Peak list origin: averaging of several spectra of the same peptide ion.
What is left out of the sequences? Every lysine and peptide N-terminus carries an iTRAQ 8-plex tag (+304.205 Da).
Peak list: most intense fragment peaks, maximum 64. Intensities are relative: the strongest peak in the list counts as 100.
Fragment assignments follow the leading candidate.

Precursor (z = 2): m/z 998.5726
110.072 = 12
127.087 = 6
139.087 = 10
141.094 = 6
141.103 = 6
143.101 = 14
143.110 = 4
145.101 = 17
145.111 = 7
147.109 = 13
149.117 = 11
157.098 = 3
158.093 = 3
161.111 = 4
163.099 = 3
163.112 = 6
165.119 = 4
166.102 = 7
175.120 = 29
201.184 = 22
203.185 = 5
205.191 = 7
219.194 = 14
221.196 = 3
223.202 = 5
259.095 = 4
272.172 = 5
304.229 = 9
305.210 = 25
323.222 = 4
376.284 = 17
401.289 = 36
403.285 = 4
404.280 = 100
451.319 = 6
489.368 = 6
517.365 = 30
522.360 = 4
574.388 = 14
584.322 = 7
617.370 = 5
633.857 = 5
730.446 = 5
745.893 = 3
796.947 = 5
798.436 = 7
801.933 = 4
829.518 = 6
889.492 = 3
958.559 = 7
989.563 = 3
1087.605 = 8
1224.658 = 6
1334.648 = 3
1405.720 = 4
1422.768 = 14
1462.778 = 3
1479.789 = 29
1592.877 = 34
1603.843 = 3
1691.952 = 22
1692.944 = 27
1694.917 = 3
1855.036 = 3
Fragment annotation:
y1 +R	175.120
y3 +LI	401.289
y5 +TD	617.370
y6 +I	730.446
y7 +V	829.518
y8 +E	958.559
y9 +E	1087.605
y10 +H	1224.658
y12 +PT	1422.768
y13 +G	1479.789
y14 +L	1592.877
y14(2+)	796.947
b1 +V	404.280
b2 +L	517.365
b3 +G	574.388
b8(2+)	584.322
b9(2+) +V	633.857
b12(2+) +ITD	798.436
y1-17	158.093
a1	376.284
a2	489.368
prec-18(2+)	989.563
int(EE)	259.095
immonium H	110.072
intact tag	305.210
Possible sequences: {"VLGPTHEEVITDLIR": "99%"}
Mods: only the fixed ones
Molecular formula: C82[13C]7H150N23[15N]O27
Explained intensity: 59%
Cleavages seen: 11 of 14
Source protein: Proline--tRNA ligase (proS, P16659)
Residues: 105-119
Protein's organism: Escherichia coli
Order not fixed by the main ion series: P4-T5, T11-D12

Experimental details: Sample source (organism): Escherichia coli. Precursor fragmentation: HCD.